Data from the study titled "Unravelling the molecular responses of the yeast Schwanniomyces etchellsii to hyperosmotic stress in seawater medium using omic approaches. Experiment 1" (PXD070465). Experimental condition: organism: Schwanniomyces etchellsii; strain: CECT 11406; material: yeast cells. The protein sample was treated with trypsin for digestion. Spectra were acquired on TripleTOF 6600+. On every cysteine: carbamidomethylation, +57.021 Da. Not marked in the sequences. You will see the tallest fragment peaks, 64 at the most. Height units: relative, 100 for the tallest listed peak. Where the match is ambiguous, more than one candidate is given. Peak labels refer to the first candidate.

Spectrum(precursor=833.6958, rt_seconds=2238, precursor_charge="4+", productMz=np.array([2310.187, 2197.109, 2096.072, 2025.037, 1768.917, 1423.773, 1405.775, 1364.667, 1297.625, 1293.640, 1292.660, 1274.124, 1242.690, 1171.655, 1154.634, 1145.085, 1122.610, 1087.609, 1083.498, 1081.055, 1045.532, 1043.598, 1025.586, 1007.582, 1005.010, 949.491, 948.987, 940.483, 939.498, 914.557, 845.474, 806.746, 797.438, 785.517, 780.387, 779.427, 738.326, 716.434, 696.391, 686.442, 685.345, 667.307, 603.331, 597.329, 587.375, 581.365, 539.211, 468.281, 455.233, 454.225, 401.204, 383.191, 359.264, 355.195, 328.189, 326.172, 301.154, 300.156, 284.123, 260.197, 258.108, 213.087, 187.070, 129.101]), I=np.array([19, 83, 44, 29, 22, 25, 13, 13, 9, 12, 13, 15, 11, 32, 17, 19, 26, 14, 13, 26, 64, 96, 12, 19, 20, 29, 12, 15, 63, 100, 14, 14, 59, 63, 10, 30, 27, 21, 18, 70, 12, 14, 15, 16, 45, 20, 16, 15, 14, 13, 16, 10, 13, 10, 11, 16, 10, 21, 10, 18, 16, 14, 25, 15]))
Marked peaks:
- 129.10: y1-H2O
- 213.09: int DP
- 258.11: int QE
- 260.20: y2
- 284.12: int PDA
- 326.17: int PLD
- 328.19: int EVV
- 355.20: b4
- 359.26: y3
- 468.28: b5
- 539.21: int PNDPD
- 581.37: b6
- 587.38: y5
- 686.44: y6
- 696.39: b7
- 779.43: b8-H2O
- 785.52: y7
- 797.44: b8
- 914.56: y8
- 939.50: b18^2
- 1007.58: b10
- 1025.59: y9-H2O
- 1043.60: y9
- 1045.53: b20^2
- 1081.06: b21^2
- 1122.61: b11
- 1145.09: b22^2
- 1154.63: y10-NH3
- 1171.66: y10
- 1242.69: y11
- 1274.12: b24^2
- 1292.66: b13-H2O
- 1364.67: b26-NH3^2
- 1405.78: b14-H2O
- 1423.77: b14
Interpretation: VPASLLDTPLDTSLKPNDPDAQEEVVDLVLK (fairly high); or PVASLLDTPLDTSLKPNDPDAQEEVVDLVLK (very low)
Modifications: none
Elemental formula: C147H243N35O52
Monoisotopic mass: 3330.7446 Da
Share of listed intensity explained: 64%
Bond coverage: 18 of 30
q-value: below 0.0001
Stretches of unproven order: V1-S4, P9-L10, T12-L14, K15-D18, P19-D20, D27-L28, L30-K31
Apparently also in the isolation window: GELTAQQYEEFINKEIETVVR, charge 3, m/z 832.76; its peaks: b2 187.07, b3 300.16, b4 401.20, y6 716.43, y7 845.47, y9 1087.61, y14 1768.92, y16 2025.04, y17 2096.07, y18 2197.11, y19 2310.19